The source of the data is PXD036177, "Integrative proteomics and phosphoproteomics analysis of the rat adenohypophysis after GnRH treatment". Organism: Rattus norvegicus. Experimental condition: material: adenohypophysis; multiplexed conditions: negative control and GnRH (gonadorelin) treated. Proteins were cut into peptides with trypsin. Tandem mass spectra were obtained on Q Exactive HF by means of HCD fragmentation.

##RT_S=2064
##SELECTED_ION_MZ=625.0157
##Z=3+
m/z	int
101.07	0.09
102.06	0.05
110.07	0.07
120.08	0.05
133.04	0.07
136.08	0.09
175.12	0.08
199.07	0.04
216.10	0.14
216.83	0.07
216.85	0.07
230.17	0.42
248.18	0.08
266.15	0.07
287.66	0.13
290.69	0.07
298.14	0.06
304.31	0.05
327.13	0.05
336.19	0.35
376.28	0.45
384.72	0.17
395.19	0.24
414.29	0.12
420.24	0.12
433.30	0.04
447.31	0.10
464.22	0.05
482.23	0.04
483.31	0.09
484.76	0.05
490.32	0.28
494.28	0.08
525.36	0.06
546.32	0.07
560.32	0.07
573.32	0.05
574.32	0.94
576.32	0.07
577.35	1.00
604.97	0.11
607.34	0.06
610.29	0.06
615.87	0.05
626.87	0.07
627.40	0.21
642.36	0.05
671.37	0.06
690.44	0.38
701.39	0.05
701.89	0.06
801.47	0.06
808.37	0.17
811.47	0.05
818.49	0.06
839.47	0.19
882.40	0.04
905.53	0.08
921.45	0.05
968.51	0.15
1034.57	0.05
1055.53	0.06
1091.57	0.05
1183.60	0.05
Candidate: [+229.1629]-ALC[+57.0215]PPAESQLSNK[+229.1629]
Posterior probability: 99%
PTMs: a TMT 6/10/11-plex tag on the N-terminus, carbamidomethylation on C3 and a TMT 6/10/11-plex tag on K13; Molecular formula: C75[13C]8H139N19[15N]2O25S; Matched intensity: 62%; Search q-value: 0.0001; From protein: Signal transducing adapter molecule 2 (Stam2, Q5XHY7); Residues: 190-202; Taxon: Rattus norvegicus; Residues whose order the peaks leave open: A1-L2, P5-A6
Explained peaks:
- y3, 577.35
- b3, 574.32
- y1, 376.28
- cleaved tag, 230.17
- y4, 690.44
- y2, 490.32
- int(PPAE), 395.19
- b6, 839.47
- b7, 968.51
- int(SQ), 216.10
- b2, 414.29
- Imm-Q, 101.07
- y6, 905.53
- y3-17, 560.32
- int(PPA), 266.15
- Imm-C(cam), 133.04
- b4, 671.37
- int(PAE), 298.14
- y5, 818.49
- int(PPAESQ), 610.29
- y5-17, 801.47
- b9, 1183.60
- a6, 811.47
- y7, 1034.57
- Imm-E, 102.06
- int(PPAES), 482.23